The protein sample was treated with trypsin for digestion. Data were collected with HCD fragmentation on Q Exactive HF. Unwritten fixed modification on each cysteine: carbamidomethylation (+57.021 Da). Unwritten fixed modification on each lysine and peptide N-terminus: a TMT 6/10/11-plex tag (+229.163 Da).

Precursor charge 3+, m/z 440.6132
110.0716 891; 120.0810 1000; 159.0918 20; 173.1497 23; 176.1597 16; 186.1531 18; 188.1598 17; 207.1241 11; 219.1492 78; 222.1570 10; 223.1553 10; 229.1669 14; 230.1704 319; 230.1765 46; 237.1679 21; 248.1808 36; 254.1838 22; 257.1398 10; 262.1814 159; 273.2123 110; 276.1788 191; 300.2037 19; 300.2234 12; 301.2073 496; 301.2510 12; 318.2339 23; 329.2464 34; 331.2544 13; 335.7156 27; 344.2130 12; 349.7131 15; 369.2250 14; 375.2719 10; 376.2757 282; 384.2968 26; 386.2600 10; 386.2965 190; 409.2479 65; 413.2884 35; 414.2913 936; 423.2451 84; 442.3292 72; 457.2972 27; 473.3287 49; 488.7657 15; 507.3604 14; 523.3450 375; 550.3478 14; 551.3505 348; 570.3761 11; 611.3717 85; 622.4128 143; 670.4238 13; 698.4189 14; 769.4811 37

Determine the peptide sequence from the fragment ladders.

The precursor at m/z 440.6132, charge 3+, has a neutral mass of 1318.818 Da.

In the y series, reading runs from the C-terminus and begins at water plus a proton (19.018):
y1 376.2757: +357.2579 = K(+229.16)
y2 523.3450: +147.0693 = F
y3 622.4128: +99.0678 = V
y4 769.4811: +147.0683 = F
Going from the last y ion to the whole peptide (MH+): 550.34 = an unresolved gap

b ions read from the N-terminal end; the starting point is a proton (1.007):
b1 301.2073: +300.2000 = A with the terminal +229.16
b2 414.2913: +113.0840 = L/I
b3 551.3505: +137.0592 = H
b4 698.4189: +147.0684 = F
Gap from the last b ion to MH+ - H2O: 603.40 = an unresolved gap

For the matched peptide, ALHFVFK, the calculated mass is 1318.817 Da. The mass differences alone cannot distinguish L from I.

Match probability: 0.99
Marked peaks: 110.0716 is H immonium, 120.0810 is F immonium, 230.1704 is intact tag, 273.2123 is a(1), 276.1788 is b(3)(2+), 301.2073 is b(1), 349.7131 is b(4)(2+), 376.2757 is y(1), 386.2965 is a(2), 414.2913 is b(2), 523.3450 is y(2), 551.3505 is b(3), 622.4128 is y(3), 670.4238 is a(4), 698.4189 is b(4), 769.4811 is y(4)